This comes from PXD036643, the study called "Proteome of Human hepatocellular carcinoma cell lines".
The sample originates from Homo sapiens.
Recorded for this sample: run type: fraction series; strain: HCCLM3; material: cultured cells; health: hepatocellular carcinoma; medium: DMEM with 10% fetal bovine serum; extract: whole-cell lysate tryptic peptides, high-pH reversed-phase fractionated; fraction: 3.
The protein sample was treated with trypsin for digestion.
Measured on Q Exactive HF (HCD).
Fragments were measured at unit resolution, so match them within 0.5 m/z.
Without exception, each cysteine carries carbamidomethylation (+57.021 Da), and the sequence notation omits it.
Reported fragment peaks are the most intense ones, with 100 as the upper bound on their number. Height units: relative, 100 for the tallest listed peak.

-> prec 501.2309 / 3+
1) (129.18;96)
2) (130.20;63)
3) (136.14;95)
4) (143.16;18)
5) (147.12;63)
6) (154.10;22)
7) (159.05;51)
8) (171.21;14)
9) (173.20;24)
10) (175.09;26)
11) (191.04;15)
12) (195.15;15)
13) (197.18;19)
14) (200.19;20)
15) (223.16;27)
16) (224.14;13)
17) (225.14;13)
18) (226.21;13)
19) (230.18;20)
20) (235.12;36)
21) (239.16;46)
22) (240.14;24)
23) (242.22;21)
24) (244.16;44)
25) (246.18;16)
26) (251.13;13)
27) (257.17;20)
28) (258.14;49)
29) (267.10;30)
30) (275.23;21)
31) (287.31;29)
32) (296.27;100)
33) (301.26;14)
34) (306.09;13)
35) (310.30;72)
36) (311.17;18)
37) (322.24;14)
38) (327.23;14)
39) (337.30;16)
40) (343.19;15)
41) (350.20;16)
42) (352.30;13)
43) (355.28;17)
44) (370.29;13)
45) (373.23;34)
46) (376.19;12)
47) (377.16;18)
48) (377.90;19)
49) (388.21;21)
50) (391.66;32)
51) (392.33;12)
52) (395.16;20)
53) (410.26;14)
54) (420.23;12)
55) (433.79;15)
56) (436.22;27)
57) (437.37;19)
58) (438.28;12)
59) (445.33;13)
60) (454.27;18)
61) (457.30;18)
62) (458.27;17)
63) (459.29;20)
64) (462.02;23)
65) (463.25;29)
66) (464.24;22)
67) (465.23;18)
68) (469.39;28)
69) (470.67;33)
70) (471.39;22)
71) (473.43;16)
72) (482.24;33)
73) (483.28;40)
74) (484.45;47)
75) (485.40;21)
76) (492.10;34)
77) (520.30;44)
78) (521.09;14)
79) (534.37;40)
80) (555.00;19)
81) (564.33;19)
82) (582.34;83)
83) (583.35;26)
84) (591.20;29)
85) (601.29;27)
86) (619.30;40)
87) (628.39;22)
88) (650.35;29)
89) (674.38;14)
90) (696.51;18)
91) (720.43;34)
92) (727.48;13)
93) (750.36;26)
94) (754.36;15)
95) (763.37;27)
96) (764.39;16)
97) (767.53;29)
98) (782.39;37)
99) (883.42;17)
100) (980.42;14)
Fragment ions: 147.12: y1 +K, 275.23: y2 +Q, 376.19: y3 +T, 463.25: y4 +S, 534.37: y5 +A, 720.43: y6 +W, 883.42: y7 +Y, 267.10: b2 +HE, 395.16: b3 +Q, 482.24: b4 +S, 619.30: b5 +H, 310.30: b5++, 782.39: b6 +Y, 391.66: b6++, 520.30: b8++ +WA, 129.18: y1-H2O, 257.17: y2-H2O, 377.16: b3-H2O, 601.29: b5-H2O, 239.16: a2, 454.27: a4, 136.14: immonium Y, 159.05: immonium W
Candidates:
1. HEQSHYWASTQK - 99%
PTMs: none
Molecular formula: C66H92N20O21
Calculated monoisotopic mass: 1500.6746 Da
Error: -2.5 ppm
Bonds covered: 10 of 11
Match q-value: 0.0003
Protein match: Isoform 3 of Transcriptional repressor NF-X1 (NFX1, Q12986-3)
Precursor neutral mass: 1500.671 Da